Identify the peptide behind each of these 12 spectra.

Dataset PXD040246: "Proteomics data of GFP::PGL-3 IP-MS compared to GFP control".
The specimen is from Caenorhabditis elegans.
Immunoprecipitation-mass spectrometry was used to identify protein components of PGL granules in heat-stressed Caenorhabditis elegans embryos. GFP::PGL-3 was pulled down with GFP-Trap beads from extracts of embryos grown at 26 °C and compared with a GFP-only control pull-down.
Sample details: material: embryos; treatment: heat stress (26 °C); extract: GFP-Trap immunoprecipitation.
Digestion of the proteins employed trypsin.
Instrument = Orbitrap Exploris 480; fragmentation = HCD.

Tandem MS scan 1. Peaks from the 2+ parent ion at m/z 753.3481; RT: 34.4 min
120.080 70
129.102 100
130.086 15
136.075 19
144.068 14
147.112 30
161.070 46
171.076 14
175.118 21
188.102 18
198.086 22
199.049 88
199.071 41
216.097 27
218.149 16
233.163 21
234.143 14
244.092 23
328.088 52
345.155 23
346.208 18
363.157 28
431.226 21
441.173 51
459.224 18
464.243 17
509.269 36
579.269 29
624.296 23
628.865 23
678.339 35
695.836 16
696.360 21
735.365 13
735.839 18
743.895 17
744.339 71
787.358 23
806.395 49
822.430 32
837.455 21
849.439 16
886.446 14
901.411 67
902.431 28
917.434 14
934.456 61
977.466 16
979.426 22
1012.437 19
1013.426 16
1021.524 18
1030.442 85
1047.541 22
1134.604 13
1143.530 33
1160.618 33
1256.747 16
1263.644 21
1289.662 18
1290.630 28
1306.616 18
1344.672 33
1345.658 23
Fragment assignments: {"147.112": "y1 +K", "218.149": "y2 +A", "346.208": "y3 +Q", "509.269": "y4 +Y", "624.296": "y5 +D", "787.358": "y6 +Y", "1030.442": "y8 +EN", "1143.530": "y9 +I", "216.097": "b2 +QS", "129.102": "y1-H2O", "130.086": "y1-NH3", "1012.437": "y8-H2O", "198.086": "b2-H2O", "199.071": "b2-NH3", "345.155": "b3-H2O", "459.224": "b4-NH3", "188.102": "a2", "744.339": "parent-H2O++", "120.080": "F immonium", "136.075": "Y immonium"}
Rank 1: QSFIENYDYQAK
ID confidence: near certain
Explained intensity: 38%

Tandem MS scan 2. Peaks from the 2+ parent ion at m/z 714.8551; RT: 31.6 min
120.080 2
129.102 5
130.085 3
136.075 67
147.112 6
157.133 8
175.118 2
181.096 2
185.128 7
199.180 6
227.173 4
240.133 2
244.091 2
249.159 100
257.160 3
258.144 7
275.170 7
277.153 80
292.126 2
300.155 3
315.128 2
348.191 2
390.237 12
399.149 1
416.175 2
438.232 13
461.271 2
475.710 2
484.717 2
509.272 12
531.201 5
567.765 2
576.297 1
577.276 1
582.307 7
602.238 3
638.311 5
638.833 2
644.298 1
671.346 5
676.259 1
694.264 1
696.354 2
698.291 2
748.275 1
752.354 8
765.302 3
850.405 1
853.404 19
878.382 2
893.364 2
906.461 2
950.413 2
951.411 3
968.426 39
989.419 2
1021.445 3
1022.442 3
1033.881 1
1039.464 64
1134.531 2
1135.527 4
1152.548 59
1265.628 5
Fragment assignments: {"147.112": "y1 +K", "275.170": "y2 +Q", "438.232": "y3 +Y", "509.272": "y4 +A", "638.311": "y5 +E", "752.354": "y6 +N", "853.404": "y7 +T", "968.426": "y8 +D", "484.717": "y8++", "1039.464": "y9 +A", "1152.548": "y10 +L", "1265.628": "y11 +L", "277.153": "b2 +YL", "390.237": "b3 +L", "461.271": "b4 +A", "576.297": "b5 +D", "129.102": "y1-H2O", "130.085": "y1-NH3", "257.160": "y2-H2O", "258.144": "y2-NH3", "950.413": "y8-H2O", "475.710": "y8-H2O++", "1021.445": "y9-H2O", "1022.442": "y9-NH3", "1134.531": "y10-H2O", "1135.527": "y10-NH3", "249.159": "a2", "157.133": "internal-LA-CO", "185.128": "internal-LA", "199.180": "internal-LL-CO", "227.173": "internal-LL", "244.091": "internal-NE", "292.126": "internal-YQ", "300.155": "internal-LAD", "315.128": "internal-NEA", "416.175": "internal-TNEA", "136.075": "Y immonium"}
Rank 1: YLLADTNEAYQK
ID confidence: near certain
Explained intensity: 90%

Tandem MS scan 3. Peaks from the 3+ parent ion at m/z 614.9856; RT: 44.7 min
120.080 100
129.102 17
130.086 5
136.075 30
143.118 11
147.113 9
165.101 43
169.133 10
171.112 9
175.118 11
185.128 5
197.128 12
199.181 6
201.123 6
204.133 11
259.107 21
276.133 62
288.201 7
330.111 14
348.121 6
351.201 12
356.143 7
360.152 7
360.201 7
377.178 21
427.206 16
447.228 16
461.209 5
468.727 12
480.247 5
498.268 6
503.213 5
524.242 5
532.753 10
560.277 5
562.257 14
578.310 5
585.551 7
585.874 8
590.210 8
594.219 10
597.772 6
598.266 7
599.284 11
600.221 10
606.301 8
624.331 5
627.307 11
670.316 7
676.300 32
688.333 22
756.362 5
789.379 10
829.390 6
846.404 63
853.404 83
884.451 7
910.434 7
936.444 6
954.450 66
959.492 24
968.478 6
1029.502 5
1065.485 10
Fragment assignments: {"175.118": "y1 +R", "360.201": "y4 +GGA", "447.228": "y5 +S", "562.257": "y6 +D", "676.300": "y7 +N", "789.379": "y8 +L", "846.404": "y9 +G", "959.492": "y10 +I", "480.247": "y10++", "578.310": "y12++ +PV", "348.121": "b3 +EAM[+15.9949]", "461.209": "b4 +L", "560.277": "b5 +V", "688.333": "b7 +GA", "884.451": "b9 +PV", "829.390": "y9-NH3", "330.111": "b3-H2O", "599.284": "b6-H2O", "624.331": "b7-CH4SO", "670.316": "b7-H2O"}
Rank 1: EAM[+15.9949]LVGAPVIGLNDSGGAR
ID confidence: near certain
Explained intensity: 27%

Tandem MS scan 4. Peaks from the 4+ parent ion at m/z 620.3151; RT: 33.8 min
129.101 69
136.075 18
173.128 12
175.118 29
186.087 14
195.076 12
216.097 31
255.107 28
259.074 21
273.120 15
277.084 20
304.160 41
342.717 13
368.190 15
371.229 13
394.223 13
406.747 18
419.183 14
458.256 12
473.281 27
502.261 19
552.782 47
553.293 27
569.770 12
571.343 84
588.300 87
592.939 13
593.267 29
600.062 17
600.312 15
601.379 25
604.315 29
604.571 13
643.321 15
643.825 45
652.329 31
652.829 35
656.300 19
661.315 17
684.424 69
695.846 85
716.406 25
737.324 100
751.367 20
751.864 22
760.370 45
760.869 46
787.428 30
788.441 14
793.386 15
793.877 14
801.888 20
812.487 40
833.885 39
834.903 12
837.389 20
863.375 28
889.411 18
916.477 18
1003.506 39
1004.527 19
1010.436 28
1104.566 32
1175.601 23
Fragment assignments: {"175.118": "y1 +R", "473.281": "y4 +AQV", "601.379": "y5 +K", "716.406": "y6 +D", "787.428": "y7 +A", "394.223": "y7++", "916.477": "y8 +E", "1003.506": "y9 +S", "502.261": "y9++", "1104.566": "y10 +T", "552.782": "y10++", "695.846": "y13++ +SQA", "760.370": "y14++ +E", "833.885": "y15++ +M[+15.9949]", "371.229": "b3 +KLE", "458.256": "b4 +S", "571.343": "b5 +L", "684.424": "b6 +L", "342.717": "b6++", "812.487": "b7 +Q", "406.747": "b7++", "1175.601": "b10 +M[+15.9949]ES", "588.300": "b10++", "652.329": "b11++ +Q", "751.367": "y14-H2O++", "751.864": "y14-NH3++", "801.888": "y15-CH4SO++", "889.411": "y16-NH3++", "643.321": "b11-H2O++", "643.825": "b11-NH3++", "604.315": "parent-CH4SO++++", "216.097": "internal-SQ", "259.074": "internal-M[+15.9949]E-H2O", "277.084": "internal-M[+15.9949]E", "604.571": "parent-CH4SO++++ M+1", "652.829": "b11++ M+1", "760.869": "y14++ M+1"}
Rank 1: KLESLLQM[+15.9949]ESQATSEADKAQVR
ID confidence: near certain
Explained intensity: 65%

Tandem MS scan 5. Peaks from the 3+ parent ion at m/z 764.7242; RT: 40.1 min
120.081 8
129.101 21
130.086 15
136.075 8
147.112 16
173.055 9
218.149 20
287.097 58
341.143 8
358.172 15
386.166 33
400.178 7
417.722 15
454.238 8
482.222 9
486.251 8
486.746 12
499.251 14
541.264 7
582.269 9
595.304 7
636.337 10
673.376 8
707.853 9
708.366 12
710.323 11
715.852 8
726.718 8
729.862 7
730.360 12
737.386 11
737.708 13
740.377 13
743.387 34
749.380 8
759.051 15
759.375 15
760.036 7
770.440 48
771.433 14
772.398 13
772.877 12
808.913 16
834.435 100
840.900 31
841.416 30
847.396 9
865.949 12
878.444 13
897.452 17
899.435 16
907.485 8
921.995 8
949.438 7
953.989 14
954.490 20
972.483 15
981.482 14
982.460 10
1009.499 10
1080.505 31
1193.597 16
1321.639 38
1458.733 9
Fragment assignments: {"147.112": "y1 +K", "218.149": "y2 +A", "636.337": "y6", "737.386": "y7 +T", "834.435": "y8 +P", "417.722": "y8++", "486.251": "y9++ +H", "707.853": "y13++", "840.900": "y15++ +HE", "897.452": "y16++ +L", "953.989": "y17++ +L", "173.055": "b2 +DG", "287.097": "b3 +N", "386.166": "b4 +V", "499.251": "b5 +L", "749.380": "b7 +LH", "878.444": "b8 +E", "1080.505": "b10 +MA", "1193.597": "b11 +I", "1321.639": "b12 +Q", "1458.733": "b13 +H", "729.862": "b13++", "129.101": "y1-H2O", "130.086": "y1-NH3", "770.440": "y8-CH4SO", "808.913": "y15-CH4SO++", "921.995": "y17-CH4SO++", "482.222": "b5-NH3", "595.304": "b6-NH3", "899.435": "b17-NH3++", "358.172": "a4", "743.387": "parent-CH4SO+++", "759.051": "parent-NH3+++", "730.360": "b13++ M+1", "954.490": "y17++ M+1"}
Rank 1: DGNVLLHEMAIQHPTASM[+15.9949]IAK
ID confidence: near certain
Explained intensity: 69%

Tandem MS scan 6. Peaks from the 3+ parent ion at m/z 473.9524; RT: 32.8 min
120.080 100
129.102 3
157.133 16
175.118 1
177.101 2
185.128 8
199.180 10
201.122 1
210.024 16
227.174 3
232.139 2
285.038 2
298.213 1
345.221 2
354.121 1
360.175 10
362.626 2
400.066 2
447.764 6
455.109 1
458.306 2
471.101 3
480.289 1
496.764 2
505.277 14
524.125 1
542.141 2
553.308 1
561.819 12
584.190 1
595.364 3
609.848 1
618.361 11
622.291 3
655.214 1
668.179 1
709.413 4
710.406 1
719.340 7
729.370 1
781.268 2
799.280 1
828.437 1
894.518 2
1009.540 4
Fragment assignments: {"175.118": "y1 +R", "232.139": "y2 +G", "345.221": "y3 +L", "458.306": "y4 +L", "595.364": "y5 +H", "709.413": "y6 +N", "894.518": "y8 +GK", "447.764": "y8++", "1009.540": "y9 +D", "505.277": "y9++", "561.819": "y10++ +I", "618.361": "y11++ +I", "185.128": "b2 +AI", "298.213": "b3 +I", "496.764": "y9-NH3++", "553.308": "y10-NH3++", "609.848": "y11-NH3++", "157.133": "a2"}
Rank 1: AIIIDGKNHLLGR
ID confidence: near certain
Explained intensity: 34%

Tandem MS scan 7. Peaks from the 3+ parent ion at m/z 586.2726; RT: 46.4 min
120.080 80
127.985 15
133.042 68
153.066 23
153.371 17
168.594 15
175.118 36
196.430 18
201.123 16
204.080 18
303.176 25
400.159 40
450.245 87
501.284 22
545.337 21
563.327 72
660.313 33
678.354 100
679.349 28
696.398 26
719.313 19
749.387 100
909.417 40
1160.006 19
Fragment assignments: {"175.118": "y1 +R", "303.176": "y2 +Q", "450.245": "y3 +F", "563.327": "y4 +L", "678.354": "y5 +D", "749.387": "y6 +A", "909.417": "y7 +C[+57.0215]", "400.159": "b3 +FDH", "660.313": "b5 +FL", "201.123": "internal-LS", "120.080": "F immonium", "133.042": "C(cam) immonium"}
Rank 1: FDHFLSTC[+57.0215]ADLFQR
ID confidence: near certain
Explained intensity: 74%

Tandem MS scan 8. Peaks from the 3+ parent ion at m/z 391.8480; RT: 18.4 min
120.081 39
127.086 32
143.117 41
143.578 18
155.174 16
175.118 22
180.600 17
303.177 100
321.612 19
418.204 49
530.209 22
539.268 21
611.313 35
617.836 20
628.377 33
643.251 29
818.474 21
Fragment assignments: {"175.118": "y1 +R", "303.177": "y2 +Q", "418.204": "y3 +D", "643.251": "b5", "143.578": "y2-NH3++", "120.081": "F immonium"}
Rank 1: DFHENLDQR
ID confidence: near certain
Explained intensity: 48%

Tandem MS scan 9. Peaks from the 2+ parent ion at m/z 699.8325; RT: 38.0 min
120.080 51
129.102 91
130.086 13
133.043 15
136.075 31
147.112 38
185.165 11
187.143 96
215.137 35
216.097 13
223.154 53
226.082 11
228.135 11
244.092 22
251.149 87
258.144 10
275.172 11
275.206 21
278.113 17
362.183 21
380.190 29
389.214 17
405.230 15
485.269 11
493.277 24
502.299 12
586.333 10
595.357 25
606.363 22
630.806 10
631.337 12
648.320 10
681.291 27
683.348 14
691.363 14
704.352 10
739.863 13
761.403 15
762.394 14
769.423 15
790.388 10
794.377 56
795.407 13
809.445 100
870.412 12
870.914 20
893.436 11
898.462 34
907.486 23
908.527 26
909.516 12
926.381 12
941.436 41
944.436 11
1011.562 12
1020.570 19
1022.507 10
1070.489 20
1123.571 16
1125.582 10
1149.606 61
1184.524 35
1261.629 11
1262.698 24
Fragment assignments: {"147.112": "y1 +K", "681.291": "y6", "794.377": "y7 +L", "941.436": "y8 +F", "1070.489": "y9 +E", "1184.524": "y10 +N", "215.137": "b2 +TL", "129.102": "y1-H2O", "130.086": "y1-NH3", "187.143": "a2", "120.080": "F immonium", "133.043": "C(cam) immonium"}
Rank 1: TLNEFLDTC[+57.0215]ASK
ID confidence: near certain
Explained intensity: 33%

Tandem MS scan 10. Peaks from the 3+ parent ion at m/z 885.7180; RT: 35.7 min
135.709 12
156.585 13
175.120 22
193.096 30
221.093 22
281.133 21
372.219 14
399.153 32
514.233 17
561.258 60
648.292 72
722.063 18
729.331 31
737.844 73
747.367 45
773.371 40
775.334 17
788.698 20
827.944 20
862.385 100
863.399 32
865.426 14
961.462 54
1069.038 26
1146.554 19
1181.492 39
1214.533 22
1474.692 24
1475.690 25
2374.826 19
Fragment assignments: {"175.120": "y1 +R", "561.258": "y5", "281.133": "y5++", "648.292": "y6 +S", "747.367": "y7 +V", "862.385": "y8 +D", "961.462": "y9 +V", "1146.554": "y11 +GQ", "1474.692": "y15", "737.844": "y15++", "773.371": "y16++ +A", "221.093": "b2 +GY", "1181.492": "b11", "729.331": "y15-NH3++", "193.096": "a2", "399.153": "internal-DPGE", "1475.690": "y15 M+1"}
Rank 1: GYDPGEDTFQAPSGSGQVDVSPSSDR
ID confidence: very likely
Explained intensity: 74%

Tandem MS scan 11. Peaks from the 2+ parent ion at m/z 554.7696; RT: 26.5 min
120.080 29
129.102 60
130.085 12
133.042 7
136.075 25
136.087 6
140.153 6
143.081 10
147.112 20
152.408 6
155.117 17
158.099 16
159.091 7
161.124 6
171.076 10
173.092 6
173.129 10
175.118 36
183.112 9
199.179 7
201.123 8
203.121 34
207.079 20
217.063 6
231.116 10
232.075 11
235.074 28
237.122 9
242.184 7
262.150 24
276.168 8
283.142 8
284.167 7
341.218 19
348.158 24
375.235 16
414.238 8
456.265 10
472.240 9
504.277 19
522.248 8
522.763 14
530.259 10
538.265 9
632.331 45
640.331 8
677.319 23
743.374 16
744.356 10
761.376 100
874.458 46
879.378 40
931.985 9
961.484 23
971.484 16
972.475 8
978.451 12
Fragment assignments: {"175.118": "y1 +R", "262.150": "y2 +S", "375.235": "y3 +L", "504.277": "y4 +E", "632.331": "y5 +Q", "761.376": "y6 +E", "874.458": "y7 +I", "961.484": "y8 +S", "235.074": "b2 +M[+15.9949]S", "348.158": "b3 +I", "743.374": "y6-H2O", "744.356": "y6-NH3", "472.240": "y8-H2O++", "171.076": "b2-CH4SO", "217.063": "b2-H2O", "207.079": "a2", "173.129": "internal-SI-CO", "183.112": "internal-SI-H2O", "201.123": "internal-SI"}
Rank 1: M[+15.9949]SIEQELSR
ID confidence: near certain
Explained intensity: 47%

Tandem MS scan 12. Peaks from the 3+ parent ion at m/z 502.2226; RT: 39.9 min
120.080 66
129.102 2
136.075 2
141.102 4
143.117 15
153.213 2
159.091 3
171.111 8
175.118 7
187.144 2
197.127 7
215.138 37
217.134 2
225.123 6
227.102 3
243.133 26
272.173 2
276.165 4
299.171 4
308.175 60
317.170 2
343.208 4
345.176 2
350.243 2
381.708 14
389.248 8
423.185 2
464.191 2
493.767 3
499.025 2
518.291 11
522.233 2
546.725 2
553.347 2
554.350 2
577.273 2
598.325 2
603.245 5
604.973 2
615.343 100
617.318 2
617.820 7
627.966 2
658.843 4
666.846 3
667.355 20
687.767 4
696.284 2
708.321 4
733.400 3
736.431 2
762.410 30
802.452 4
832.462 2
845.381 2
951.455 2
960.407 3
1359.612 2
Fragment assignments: {"175.118": "y1 +R", "464.191": "y3 +C[+57.0215]E", "577.273": "y4 +I", "708.321": "y5 +M", "845.381": "y6 +H", "423.185": "y6++", "960.407": "y7 +D", "603.245": "y9++ +NM", "696.284": "y10++ +W", "687.767": "y10-NH3++", "272.173": "a2", "159.091": "W immonium"}
Rank 1: IWNMDHMIC[+57.0215]ER
ID confidence: very likely
Explained intensity: 7%